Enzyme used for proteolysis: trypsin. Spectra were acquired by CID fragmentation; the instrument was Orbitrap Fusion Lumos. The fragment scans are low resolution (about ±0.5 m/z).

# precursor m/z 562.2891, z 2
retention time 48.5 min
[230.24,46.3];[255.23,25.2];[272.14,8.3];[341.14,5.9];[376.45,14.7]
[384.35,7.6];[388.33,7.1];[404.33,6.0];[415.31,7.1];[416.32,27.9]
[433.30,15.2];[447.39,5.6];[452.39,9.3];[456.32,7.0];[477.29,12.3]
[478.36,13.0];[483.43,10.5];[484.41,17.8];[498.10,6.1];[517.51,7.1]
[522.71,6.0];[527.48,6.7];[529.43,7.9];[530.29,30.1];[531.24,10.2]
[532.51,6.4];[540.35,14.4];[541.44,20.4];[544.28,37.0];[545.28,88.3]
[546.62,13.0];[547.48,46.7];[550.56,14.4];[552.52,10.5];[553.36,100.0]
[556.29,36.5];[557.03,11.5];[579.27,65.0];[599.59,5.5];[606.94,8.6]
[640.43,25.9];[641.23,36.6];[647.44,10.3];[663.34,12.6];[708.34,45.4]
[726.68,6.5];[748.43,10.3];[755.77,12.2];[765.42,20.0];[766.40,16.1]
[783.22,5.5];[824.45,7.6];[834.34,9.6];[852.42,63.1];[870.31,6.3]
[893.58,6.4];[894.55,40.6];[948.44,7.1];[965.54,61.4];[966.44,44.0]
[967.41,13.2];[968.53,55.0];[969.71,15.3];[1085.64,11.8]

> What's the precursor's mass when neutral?
Mass (neutral) 1122.564 Da, computed as (m/z − 1.00728) × 2.

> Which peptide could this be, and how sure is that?
1) (+229.16)-WEYGSPR (0.95)

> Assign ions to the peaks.
- y2-NH3, 255.23
- y2, 272.14
- y3-H2O, 341.14
- a1, 388.33
- b1 or y4, 416.32
- b2, 545.28
- parent-H2O++, 553.36
- y5, 579.27
- y6 or b3, 708.34
- b4, 765.42
- a5, 824.45
- b5-H2O, 834.34
- b5, 852.42

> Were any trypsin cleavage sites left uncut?
No.